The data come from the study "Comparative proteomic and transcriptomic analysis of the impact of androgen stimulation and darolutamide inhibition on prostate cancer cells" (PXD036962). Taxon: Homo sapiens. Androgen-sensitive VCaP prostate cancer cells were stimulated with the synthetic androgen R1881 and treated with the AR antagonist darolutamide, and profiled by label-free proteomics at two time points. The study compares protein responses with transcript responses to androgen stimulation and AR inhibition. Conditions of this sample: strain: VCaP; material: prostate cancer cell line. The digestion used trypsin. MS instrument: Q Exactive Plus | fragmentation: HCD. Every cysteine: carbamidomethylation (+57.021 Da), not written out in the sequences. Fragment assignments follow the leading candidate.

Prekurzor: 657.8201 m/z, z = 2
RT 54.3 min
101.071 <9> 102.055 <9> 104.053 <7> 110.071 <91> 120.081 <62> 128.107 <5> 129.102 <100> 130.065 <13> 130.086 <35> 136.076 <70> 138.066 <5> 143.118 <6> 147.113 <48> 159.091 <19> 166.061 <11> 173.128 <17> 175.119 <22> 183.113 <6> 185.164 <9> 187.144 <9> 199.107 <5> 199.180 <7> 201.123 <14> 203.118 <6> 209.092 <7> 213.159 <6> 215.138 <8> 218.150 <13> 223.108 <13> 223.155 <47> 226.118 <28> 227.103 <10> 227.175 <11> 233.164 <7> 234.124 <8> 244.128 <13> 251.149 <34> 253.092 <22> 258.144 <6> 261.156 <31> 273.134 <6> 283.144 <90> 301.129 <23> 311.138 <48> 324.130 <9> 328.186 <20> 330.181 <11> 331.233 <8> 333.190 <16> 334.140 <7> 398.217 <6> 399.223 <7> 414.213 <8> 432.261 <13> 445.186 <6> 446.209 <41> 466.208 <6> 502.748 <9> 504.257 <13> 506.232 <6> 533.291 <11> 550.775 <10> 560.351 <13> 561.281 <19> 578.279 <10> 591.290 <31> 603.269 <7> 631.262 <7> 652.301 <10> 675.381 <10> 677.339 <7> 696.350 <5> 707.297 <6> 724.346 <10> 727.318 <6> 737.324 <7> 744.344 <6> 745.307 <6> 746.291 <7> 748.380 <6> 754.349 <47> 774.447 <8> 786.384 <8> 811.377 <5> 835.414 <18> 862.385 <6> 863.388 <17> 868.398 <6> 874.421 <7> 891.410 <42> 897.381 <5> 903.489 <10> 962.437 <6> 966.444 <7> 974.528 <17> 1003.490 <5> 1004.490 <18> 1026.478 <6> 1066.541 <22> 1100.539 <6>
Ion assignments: y1 +K = 147.113, y2 +N = 261.156, y4 +GW = 504.257, y5 +S = 591.290, y6 +Y = 754.349, y7 +H = 891.410, y7 2+ = 446.209, y8 +I = 1004.490, y8 2+ = 502.748, b2 +YF = 311.138, b4 +IH = 561.281, b5 +Y = 724.346, b6 +S = 811.377, b7 +G = 868.398, y1-H2O = 129.102, y1-NH3 = 130.086, y2-NH3 = 244.128, y6-NH3 = 737.324, a2 = 283.144, a5 = 696.350, int IH-CO = 223.155, int IH = 251.149, int HY-CO = 273.134, int HY = 301.129, int FIH = 398.217, int IHY = 414.213, int HYSG = 445.186, immonium H = 110.071, immonium F = 120.081, immonium Y = 136.076, immonium W = 159.091
Likeliest peptide: YFIHYSGWNK
How sure: confident, 99%
Modifications: none
Theoretical neutral mass: 1313.6193 Da
Share of listed intensity explained: 60%
Backbone bonds with an ion: 8 of 9
Protein match: Mortality factor 4-like protein 1 (MORF4L1, Q9UBU8)
Protein's organism: Homo sapiens